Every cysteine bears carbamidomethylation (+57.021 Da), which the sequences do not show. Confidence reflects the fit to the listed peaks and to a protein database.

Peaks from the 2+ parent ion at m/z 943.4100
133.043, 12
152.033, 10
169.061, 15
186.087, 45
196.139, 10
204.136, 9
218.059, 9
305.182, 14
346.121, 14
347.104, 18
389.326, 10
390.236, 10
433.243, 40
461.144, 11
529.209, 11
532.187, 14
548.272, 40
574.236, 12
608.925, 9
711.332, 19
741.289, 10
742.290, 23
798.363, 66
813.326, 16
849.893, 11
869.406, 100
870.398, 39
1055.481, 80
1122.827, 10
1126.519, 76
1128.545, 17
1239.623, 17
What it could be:
#1 GQCGENLAWASYDQTGK selected as M+1 (prob. 0.70)
#2 GQCGEN[Deamidated]LAWASYDQTGK (prob. 0.20)
The 1 Da shift has two readings: isotope or deamidation.
Protein: Golgi-associated plant pathogenesis-related protein 1 (GLIPR2, Q9H4G4); Position in protein: 61-77; Protein's organism: Homo sapiens; Observed mass: 1884.805 Da (M+1 peak)
Ions assigned (first sequence): 204.136 [y2 +GK]; 305.182 [y3 +T]; 433.243 [y4 +Q]; 548.272 [y5 +D]; 711.332 [y6 +Y]; 798.363 [y7 +S]; 869.406 [y8 +A]; 1055.481 [y9 +W]; 1126.519 [y10 +A]; 1239.623 [y11 +L]; 186.087 [b2 +GQ]; 346.121 [b3 +C]; 532.187 [b5 +GE]; 169.061 [b2-NH3]; 741.289 [b7-H2O]; 742.290 [b7-NH3]; 813.326 [b8-NH3]; 218.059 [int(CG)]; 347.104 [int(CGE)]; 461.144 [int(CGEN)]; 133.043 [immonium C(cam)]

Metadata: Sample source (organism): Homo sapiens. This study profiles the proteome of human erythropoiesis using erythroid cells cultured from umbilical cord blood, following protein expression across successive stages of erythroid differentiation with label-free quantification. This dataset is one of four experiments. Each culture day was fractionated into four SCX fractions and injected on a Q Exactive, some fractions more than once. Experimental condition: material: erythroid cells differentiated from umbilical cord blood; fraction: SCX fraction 4; method: label-free, Q Exactive. Protein cleavage by trypsin. How were the ions fragmented? By HCD.